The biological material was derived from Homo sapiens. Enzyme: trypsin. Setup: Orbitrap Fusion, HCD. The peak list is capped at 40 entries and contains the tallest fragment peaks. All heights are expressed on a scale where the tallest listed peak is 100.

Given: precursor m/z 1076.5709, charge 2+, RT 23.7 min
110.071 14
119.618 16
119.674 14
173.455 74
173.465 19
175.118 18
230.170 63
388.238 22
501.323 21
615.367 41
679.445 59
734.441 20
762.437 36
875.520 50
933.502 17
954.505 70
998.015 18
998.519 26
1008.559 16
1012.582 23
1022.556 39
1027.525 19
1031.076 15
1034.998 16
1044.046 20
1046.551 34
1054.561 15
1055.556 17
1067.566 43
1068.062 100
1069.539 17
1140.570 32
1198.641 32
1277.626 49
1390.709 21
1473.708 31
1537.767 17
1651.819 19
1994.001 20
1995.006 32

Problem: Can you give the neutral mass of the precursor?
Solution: By the relation M = (m/z − 1.00728) × 2, M is 2151.127 Da.

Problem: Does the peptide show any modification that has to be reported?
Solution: Yes. Modification(s): a TMT 6/10/11-plex tag on the N-terminus, carbamidomethylation on C10 and a TMT 6/10/11-plex tag on K12.

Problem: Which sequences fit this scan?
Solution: (+229.16)-GTINFLHADC(+57.02)DK(+229.16)FR [almost certain]

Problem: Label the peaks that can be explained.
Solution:
1068.06: parent-17^2+
954.51: y5
230.17: whole tag
679.45: y3
875.52: b6
1277.63: y8
1067.57: parent-18^2+
615.37: b4
762.44: b5
1140.57: y7
1198.64: b9
1473.71: b11
1012.58: b7
388.24: b2
501.32: b3
1390.71: y9
734.44: a5
1651.82: y11
175.12: y1
1537.77: y10
1069.54: y6
110.07: Imm-H

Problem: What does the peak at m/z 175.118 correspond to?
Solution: The signal at m/z 175.118 corresponds to y1, namely the last residue (R), charge 1+.

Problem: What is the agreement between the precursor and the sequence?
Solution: Error in ppm: -1.3 (calculated m/z 1076.5723).

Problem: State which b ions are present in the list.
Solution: b2, b3, b4, b5, b6, b7, b9 and b11.